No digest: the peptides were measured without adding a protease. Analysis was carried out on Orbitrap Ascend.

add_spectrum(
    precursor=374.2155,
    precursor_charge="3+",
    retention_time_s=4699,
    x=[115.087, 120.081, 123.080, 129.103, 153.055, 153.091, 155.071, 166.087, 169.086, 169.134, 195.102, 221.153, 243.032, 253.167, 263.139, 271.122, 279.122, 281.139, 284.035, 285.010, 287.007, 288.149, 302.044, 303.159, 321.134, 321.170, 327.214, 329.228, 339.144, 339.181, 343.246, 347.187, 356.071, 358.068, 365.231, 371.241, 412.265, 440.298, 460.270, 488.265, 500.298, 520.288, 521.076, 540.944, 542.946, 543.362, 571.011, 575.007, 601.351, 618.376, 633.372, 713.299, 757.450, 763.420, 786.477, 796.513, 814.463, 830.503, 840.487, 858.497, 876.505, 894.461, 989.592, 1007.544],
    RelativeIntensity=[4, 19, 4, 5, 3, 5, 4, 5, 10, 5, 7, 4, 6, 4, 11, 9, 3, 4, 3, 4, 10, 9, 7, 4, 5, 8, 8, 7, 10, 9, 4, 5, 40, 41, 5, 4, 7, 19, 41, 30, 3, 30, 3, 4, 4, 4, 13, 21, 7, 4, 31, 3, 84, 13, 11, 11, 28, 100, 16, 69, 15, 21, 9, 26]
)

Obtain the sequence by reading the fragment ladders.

Taking the precursor at m/z 374.2155 with its charge of 3+, we get a neutral mass of 1119.625 Da.

y ladder from the C-terminus, baseline water + proton = 19.018:
y1 166.087: +147.069 = F
y2 263.139: +97.052 = P
y4 520.288: +257.149 = a mass that would fit E + K, or R + T
y5 633.372: +113.084 = L/I
y? 989.592: +356.220 = a gap, left open
Spacing between the final y ion and MH+: 131.04 = M

b ladder as read from the N-terminus, with a proton (1.007) as the base:
b2 288.149: +287.142 = a mass that would fit M + R, or T + W
b4 488.265: +200.116 = a mass that would fit L/I + S, or T + V
b5 601.351: +113.086 = L/I
b6 757.450: +156.099 = R
b7 858.497: +101.047 = T
Subtracting water and the last b ion from MH+: 244.12 = a mass that would fit F + P, or L/I + M

The complement of y 989.592 lies 156.10 from b 288.149: R

Combined: MR[200.116 Da]LRTPF. These steps give only the mass of each gap. Leu and Ile weigh the same, so both are written L.

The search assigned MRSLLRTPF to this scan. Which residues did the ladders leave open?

- SL: calculated 200.116, observed 200.116
Calculated mass 1119.622 Da; observed 1119.625 Da.

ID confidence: 0.99
Assignments:
- 830.503: a7
- 757.450: b6
- 858.497: b7
- 460.270: a4
- 633.372: y5
- 488.265: b4
- 520.288: y4
- 120.081: immonium F
- 840.487: b7-H2O
- 263.139: y2
- 271.122: b2-NH3
- 989.592: y8
- 288.149: b2
- 601.351: b5
- 347.187: a3
- 166.087: y1
- 371.241: int LRT